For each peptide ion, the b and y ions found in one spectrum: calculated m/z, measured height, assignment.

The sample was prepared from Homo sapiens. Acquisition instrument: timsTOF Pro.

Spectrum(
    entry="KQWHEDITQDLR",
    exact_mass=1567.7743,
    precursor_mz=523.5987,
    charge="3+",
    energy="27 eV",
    peaks=[(288.20, 1000, "y2"), (290.65, 523, "b4^2+"), (355.17, 560, "b5^2+"), (403.23, 408, "y3"), (412.69, 839, "b6^2+"), (443.24, 106, "b3"), (469.23, 257, "b7^2+"), (519.75, 702, "b8^2+"), (531.29, 596, "y4"), (563.78, 449, "y9^2+"), (580.30, 234, "b4"), (632.34, 693, "y5"), (641.30, 697, "b10^2+"), (697.84, 220, "b11^2+"), (745.42, 261, "y6"), (824.37, 124, "b6"), (860.45, 564, "y7"), (937.45, 376, "b7"), (989.49, 161, "y8"), (1126.55, 119, "y9")]
)

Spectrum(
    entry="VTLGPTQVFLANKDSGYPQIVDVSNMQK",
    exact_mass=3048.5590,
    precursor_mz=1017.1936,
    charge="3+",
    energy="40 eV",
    peaks=[(520.25, 830, "y4"), (607.29, 936, "y5"), (629.83, 575, "y11^2+"), (697.39, 840, "b7"), (706.36, 830, "y6"), (711.36, 979, "y12^2+"), (796.46, 606, "b8"), (920.45, 776, "y8"), (943.52, 362, "b9"), (997.49, 1000, "y18^2+"), (1033.53, 766, "y9"), (1065.57, 447, "b20^2+"), (1172.61, 309, "b22^2+"), (1258.65, 202, "y11"), (1340.18, 798, "y24^2+")]
)

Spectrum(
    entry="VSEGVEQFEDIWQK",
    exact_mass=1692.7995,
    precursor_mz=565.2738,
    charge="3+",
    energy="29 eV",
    peaks=[(275.17, 444, "y2"), (373.17, 1000, "b4"), (461.25, 542, "y3"), (472.24, 542, "b5"), (574.33, 516, "y4"), (601.28, 203, "b6"), (689.36, 405, "y5"), (729.34, 614, "b7"), (818.40, 876, "y6"), (876.41, 412, "b8"), (965.47, 268, "y7"), (1093.53, 320, "y8"), (1222.57, 124, "y9")]
)

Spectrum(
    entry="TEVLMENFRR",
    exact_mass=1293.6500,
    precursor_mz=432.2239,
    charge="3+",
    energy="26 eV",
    peaks=[(231.10, 234, "b2"), (296.67, 234, "y4^2+"), (330.17, 88, "b3"), (426.71, 522, "y6^2+"), (483.25, 1000, "y7^2+"), (532.79, 401, "y8^2+"), (592.33, 266, "y4"), (597.31, 175, "y9^2+"), (721.37, 179, "y5"), (852.41, 245, "y6")]
)

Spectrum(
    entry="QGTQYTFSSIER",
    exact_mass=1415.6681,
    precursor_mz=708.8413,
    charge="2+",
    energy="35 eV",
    peaks=[(287.14, 696, "b3"), (415.19, 145, "b4"), (417.25, 558, "y3"), (504.28, 1000, "y4"), (578.26, 427, "b5"), (591.31, 565, "y5"), (679.30, 486, "b6"), (738.38, 427, "y6"), (839.43, 449, "y7"), (1002.49, 580, "y8"), (1231.60, 65, "y10"), (1288.62, 65, "y11")]
)

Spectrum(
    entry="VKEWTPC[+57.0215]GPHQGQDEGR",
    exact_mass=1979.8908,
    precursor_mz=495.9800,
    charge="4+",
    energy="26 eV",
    peaks=[(232.14, 383, "y2"), (361.18, 570, "y3"), (476.21, 1000, "y4"), (540.74, 543, "y10^2+"), (543.29, 329, "b4"), (604.27, 403, "y5"), (620.76, 309, "y11^2+"), (644.34, 570, "b5"), (661.29, 322, "y6"), (669.29, 671, "y12^2+"), (789.35, 248, "y7"), (1023.46, 369, "y9"), (1080.48, 322, "y10")]
)

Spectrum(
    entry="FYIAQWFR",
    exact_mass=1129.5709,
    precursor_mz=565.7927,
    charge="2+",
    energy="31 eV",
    peaks=[(311.14, 659, "b2"), (508.27, 659, "y3"), (636.33, 178, "y4"), (707.36, 644, "y5"), (820.45, 1000, "y6"), (983.51, 85, "y7")]
)

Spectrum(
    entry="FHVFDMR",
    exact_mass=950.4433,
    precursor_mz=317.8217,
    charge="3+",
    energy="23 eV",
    peaks=[(285.13, 1000, "b2"), (306.16, 804, "y2"), (384.20, 587, "b3"), (421.19, 500, "y3"), (568.25, 891, "y4")]
)

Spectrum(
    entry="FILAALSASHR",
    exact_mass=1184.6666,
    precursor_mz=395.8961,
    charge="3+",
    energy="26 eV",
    peaks=[(312.18, 371, "y2"), (399.21, 309, "y3"), (445.28, 103, "b4"), (470.25, 433, "y4"), (516.32, 304, "b5"), (557.28, 454, "y5"), (670.36, 1000, "y6"), (741.40, 320, "y7"), (812.44, 294, "y8")]
)

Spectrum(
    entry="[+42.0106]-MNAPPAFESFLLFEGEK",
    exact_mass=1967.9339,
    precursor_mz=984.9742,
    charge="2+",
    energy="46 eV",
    peaks=[(276.16, 344, "y2"), (288.10, 357, "b2"), (333.18, 523, "y3"), (359.14, 1000, "b3"), (456.19, 332, "b4"), (462.22, 593, "y4"), (609.29, 540, "y5"), (624.28, 224, "b6"), (722.37, 801, "y6"), (771.35, 764, "b7"), (835.46, 253, "y7"), (982.52, 191, "y8"), (1069.56, 141, "y9"), (1198.60, 378, "y10"), (1345.67, 344, "y11"), (1513.76, 183, "y13"), (1610.81, 154, "y14")]
)

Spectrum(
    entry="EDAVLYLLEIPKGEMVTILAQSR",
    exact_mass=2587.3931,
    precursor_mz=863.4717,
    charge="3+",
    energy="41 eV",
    peaks=[(316.11, 500, "b3"), (461.25, 971, "y4"), (528.27, 471, "b5"), (574.31, 588, "y10^2+"), (574.33, 549, "y5"), (691.33, 971, "b6"), (715.40, 1000, "y13^2+"), (771.94, 686, "y14^2+"), (788.46, 510, "y7"), (804.41, 333, "b7"), (836.46, 745, "y15^2+"), (887.53, 647, "y8"), (893.00, 745, "y16^2+"), (917.50, 627, "b8"), (949.54, 598, "y17^2+"), (951.50, 569, "b17^2+"), (1018.57, 520, "y9"), (1031.07, 784, "y18^2+"), (1087.62, 618, "y19^2+")]
)

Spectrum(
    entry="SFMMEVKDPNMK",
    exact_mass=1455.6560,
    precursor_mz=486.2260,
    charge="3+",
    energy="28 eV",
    peaks=[(278.15, 497, "y2"), (366.69, 588, "y6^2+"), (392.20, 274, "y3"), (416.22, 480, "y7^2+"), (480.74, 349, "y8^2+"), (489.25, 474, "y4"), (533.24, 566, "b9^2+"), (546.26, 1000, "y9^2+"), (604.28, 571, "y5"), (611.79, 571, "y10^2+"), (732.37, 668, "y6"), (831.44, 297, "y7"), (960.48, 577, "y8")]
)

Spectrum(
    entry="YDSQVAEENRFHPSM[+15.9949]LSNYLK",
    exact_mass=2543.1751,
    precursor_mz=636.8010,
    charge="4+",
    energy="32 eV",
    peaks=[(279.10, 460, "b2"), (423.26, 511, "y3"), (494.19, 425, "b4"), (534.77, 1000, "y9^2+"), (593.26, 482, "b5"), (596.77, 712, "b10^2+"), (624.34, 374, "y5"), (737.42, 626, "y6"), (976.47, 432, "y16^2+"), (1004.45, 633, "b17^2+"), (1026.00, 331, "y17^2+"), (1068.54, 755, "y9")]
)